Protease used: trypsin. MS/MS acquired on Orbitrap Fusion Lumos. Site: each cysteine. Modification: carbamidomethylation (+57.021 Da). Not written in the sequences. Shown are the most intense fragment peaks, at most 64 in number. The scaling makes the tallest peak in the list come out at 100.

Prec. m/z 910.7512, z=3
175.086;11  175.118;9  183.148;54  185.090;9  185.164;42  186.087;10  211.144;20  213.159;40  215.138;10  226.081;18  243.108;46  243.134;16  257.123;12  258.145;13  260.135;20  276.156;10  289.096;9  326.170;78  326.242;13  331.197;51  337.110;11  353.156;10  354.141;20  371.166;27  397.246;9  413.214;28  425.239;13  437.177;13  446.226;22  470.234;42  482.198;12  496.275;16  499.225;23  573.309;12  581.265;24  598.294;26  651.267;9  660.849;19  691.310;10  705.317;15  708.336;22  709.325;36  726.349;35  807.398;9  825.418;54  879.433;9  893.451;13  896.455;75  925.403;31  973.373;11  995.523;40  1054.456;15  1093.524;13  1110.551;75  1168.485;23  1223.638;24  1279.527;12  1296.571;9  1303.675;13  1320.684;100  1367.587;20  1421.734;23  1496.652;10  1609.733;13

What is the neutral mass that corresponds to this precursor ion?
2729.232 Da. Working: subtract the proton mass 1.00728 from the m/z, then multiply by 3.

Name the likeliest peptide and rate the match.
GANQQCTTEDGFTPIDVAVQQGHEK [0.99]

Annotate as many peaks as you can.
183.15: internal PI-CO
186.09: internal AN
211.14: internal PI
226.08: b3-NH3
243.11: b3
257.12: internal QQ
258.15: y2-H2O
276.16: y2
289.10: internal QC
326.17: internal PID
353.16: b4-H2O
354.14: b4-NH3
371.17: b4
413.21: y3
425.24: internal PIDV
470.23: y4
482.20: b5-NH3
496.28: internal PIDVA
499.23: b5
581.27: y5-NH3
598.29: y5
660.85: y12(2+)
708.34: y6-H2O
709.33: y6-NH3
726.35: y6
825.42: y7
879.43: y8-NH3
896.46: y8
973.37: b9-NH3
995.52: y9
1093.52: y10-NH3
1110.55: y10
1223.64: y11
1320.68: y12
1421.73: y13

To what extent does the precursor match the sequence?
From the calculated m/z, 910.7523, an error of -1.2 ppm follows.

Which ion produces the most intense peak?
What appears at m/z 1320.684 is y12, namely the last 12 residues (PIDVAVQQGHEK), charge 1+.

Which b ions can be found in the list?
b3, b4 and b5.